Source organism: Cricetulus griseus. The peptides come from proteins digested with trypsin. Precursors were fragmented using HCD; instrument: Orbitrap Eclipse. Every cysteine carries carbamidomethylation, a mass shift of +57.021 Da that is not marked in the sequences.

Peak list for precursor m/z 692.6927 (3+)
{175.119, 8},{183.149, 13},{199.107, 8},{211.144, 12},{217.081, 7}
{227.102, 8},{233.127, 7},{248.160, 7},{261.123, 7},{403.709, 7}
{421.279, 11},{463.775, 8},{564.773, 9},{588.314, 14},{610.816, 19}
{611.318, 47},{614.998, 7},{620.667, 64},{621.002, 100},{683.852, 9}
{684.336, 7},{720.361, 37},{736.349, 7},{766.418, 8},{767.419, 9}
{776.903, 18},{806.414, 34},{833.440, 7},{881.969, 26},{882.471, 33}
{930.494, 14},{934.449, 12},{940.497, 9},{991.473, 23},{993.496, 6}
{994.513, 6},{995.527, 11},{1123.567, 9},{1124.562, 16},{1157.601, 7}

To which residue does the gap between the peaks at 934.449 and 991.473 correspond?
Observed difference: 57.024. Matching residue: glycine (G). Residue mass: 57.021.

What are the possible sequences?
TDPPILPLTHGPTGGFNWR
How sure: near certain, 99%

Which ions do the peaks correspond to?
{"621.002": "y17 3+ isotope", "620.667": "y17 3+", "720.361": "y13 2+", "882.471": "y16 2+ isotope", "881.969": "y16 2+", "991.473": "y9", "776.903": "y14 2+", "588.314": "y16 3+", "930.494": "y17 2+", "934.449": "y8", "421.279": "PPIL internal", "564.773": "y10 2+", "175.119": "y1", "736.349": "y6", "217.081": "b2", "833.440": "y15 2+"}